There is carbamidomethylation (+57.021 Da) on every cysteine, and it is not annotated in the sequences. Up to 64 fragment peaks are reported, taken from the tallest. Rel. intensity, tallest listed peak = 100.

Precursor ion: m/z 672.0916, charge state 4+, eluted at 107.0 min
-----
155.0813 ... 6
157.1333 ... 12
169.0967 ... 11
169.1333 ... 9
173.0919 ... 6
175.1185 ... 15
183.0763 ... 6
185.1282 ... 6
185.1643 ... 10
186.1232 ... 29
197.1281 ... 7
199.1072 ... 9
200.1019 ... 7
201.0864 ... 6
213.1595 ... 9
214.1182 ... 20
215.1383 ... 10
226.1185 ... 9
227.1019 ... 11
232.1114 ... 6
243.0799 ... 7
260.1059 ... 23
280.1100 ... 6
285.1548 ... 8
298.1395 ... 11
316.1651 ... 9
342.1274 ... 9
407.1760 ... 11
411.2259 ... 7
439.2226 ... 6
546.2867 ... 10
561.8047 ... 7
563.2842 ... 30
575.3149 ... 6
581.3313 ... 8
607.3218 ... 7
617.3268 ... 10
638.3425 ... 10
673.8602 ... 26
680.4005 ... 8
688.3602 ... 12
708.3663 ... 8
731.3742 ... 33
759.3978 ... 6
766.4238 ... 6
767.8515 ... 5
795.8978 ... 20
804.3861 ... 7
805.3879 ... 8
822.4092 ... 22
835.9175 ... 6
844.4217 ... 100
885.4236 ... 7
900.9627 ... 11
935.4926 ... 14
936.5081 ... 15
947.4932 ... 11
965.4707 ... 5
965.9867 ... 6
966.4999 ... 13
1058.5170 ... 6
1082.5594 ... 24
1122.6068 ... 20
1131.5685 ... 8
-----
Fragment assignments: y1 +R 175.12 | y9 947.49 | y12++ +ATR 638.34 | y13++ +A 673.86 | y14++ +D 731.37 | y15++ +E 795.90 | y16++ +P 844.42 | y16+++ 563.28 | y17++ +L 900.96 | y20++ +DAE 1058.52 | b2 +NV 214.12 | b3 +A 285.15 | b9 885.42 | a2 186.12 | internal-AT-H2O 155.08 | internal-AL-CO 157.13 | internal-AT 173.09 | internal-AE-H2O 183.08 | internal-AL 185.13 | internal-PE-CO 199.11 | internal-AE 201.09 | internal-PE 227.10 | internal-PED 342.13 | internal-AELP 411.23
Possible identities:
* NVATALDAELPEDAATRPEVFGVGSR | 90%
Modifications: none
Theoretical neutral mass: 2684.3406 Da
Protein: Cytochrome c domain-containing protein (SPOA0039, Q5LLJ8)
Protein positions: 554-579
Precursor neutral mass: 2684.337 Da
Order not shown by the fragments: N1-V2, T4-L6, D7-E9, A15-R17, P18-S25

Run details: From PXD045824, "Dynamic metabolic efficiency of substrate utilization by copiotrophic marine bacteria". Species listed for the study: Alteromonas macleodii and Ruegeria pomeroyi DSS-3. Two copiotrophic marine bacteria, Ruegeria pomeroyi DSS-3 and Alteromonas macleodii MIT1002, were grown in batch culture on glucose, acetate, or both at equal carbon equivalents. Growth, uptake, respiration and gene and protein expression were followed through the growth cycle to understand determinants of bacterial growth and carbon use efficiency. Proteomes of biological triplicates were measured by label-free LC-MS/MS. Sample details: strain: DSS-3; material: cells; medium: acetate. The digestion used trypsin. Spectrometer: Orbitrap Fusion.